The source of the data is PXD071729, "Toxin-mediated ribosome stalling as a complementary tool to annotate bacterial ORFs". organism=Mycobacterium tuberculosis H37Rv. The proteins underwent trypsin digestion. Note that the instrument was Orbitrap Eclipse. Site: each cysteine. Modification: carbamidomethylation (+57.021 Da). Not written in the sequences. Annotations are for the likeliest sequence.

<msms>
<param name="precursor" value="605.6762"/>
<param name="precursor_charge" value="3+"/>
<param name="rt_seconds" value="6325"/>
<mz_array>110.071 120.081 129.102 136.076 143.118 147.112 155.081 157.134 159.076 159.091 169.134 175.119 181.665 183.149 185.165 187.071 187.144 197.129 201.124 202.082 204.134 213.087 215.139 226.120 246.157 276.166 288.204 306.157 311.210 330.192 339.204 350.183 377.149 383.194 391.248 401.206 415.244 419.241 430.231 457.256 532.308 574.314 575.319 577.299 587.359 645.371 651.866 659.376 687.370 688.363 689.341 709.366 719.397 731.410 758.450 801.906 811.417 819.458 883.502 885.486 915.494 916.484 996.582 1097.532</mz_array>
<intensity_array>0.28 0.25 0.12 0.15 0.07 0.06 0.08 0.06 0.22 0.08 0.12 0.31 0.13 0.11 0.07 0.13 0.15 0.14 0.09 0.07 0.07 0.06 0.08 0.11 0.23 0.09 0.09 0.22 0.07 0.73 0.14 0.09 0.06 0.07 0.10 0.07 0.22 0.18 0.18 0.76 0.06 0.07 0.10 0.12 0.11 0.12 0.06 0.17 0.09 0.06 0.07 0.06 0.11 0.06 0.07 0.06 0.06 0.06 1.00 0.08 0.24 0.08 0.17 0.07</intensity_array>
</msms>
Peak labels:
110.07  Imm-H
159.08  a2
175.12  y1
187.07  b2
246.16  y2
306.16  internal PAH
383.19  b4-H2O
401.21  b4
419.24  internal LPAH
687.37  y6
719.40  b14-NH3^2
758.45  y14^2
883.50  y8
996.58  y9
Match: DALTLPAHIPVINVDAR
Estimated probability: 99%
Precursor mass error: +1.0 ppm
Explained intensity: 33%
Bond coverage: 8 of 16
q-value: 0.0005
Species: Mycobacterium tuberculosis
Order taken from the database: D1-A2, L5-H8, P10-V11, I12-D15